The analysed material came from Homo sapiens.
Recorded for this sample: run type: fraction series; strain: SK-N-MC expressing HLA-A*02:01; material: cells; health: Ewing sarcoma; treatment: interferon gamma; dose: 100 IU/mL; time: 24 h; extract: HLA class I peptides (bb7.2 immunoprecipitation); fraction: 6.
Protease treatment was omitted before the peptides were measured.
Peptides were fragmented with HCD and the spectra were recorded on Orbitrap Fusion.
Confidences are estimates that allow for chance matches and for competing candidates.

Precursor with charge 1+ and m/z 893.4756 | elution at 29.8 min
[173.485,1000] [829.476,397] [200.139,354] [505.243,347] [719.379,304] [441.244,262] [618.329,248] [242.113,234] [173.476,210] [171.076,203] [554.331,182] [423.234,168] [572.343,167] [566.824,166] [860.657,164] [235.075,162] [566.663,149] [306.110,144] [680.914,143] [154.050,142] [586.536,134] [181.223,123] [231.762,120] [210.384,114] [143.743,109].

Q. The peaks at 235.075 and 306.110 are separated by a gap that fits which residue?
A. Gap of 71.035 observed, consistent with residue mass 71.037 for alanine (A).

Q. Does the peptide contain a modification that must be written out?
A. Yes. What should be reported: oxidation on M2.

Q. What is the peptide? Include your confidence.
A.
- SM[Oxidation]AKAITGV: 98%

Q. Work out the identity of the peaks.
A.
ion	m/z
b2	235.075
b3	306.110
b5	505.243
b6	618.329
b7	719.379
b2-CH4SO	171.076
b3-CH4SO	242.113
b5-CH4SO	441.244
b6-CH4SO	554.331
p-CH4SO	829.476

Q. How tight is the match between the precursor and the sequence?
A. Using the theoretical m/z of 893.4761, one obtains an error of -0.5 ppm.

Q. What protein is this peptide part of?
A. Serine/threonine-protein kinase TBK1 (TBK1, Q9UHD2), residues 413 to 421.